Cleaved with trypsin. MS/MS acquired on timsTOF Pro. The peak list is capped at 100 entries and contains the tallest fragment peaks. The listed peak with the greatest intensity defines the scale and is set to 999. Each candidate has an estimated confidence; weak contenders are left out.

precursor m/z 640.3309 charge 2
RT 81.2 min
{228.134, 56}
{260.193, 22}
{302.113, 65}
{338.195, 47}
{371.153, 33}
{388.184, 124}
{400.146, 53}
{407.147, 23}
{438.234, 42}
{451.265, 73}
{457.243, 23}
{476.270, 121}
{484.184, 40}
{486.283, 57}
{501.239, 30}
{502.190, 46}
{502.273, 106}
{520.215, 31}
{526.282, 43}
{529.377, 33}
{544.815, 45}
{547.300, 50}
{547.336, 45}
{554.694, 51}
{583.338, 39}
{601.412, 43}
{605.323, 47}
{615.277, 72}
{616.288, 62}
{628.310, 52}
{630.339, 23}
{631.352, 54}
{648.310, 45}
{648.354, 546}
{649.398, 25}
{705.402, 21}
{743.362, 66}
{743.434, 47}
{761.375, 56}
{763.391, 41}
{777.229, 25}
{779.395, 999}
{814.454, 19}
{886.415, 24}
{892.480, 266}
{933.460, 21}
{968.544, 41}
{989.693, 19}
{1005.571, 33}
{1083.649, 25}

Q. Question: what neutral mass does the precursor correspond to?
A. With 1.00728 as the proton mass, (m/z − 1.00728) × 2 = 1278.647 Da.

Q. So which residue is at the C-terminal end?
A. Residue: lysine (K).

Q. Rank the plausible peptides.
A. [Gln->pyro-Glu]-QYLIMTAESIK, secure, 99%

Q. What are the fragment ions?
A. y7+ = 779.395, y6+ = 648.354, y8+ = 892.480, b3+ = 388.184, y4+ = 476.270, b5-NH3+ = 615.277, y7-H2O+ = 761.375, y5+ = 547.300, y8-NH3++ = 438.234, b3-NH3+ = 371.153, y9+ = 1005.571, y6-H2O+ = 630.339, y2+ = 260.193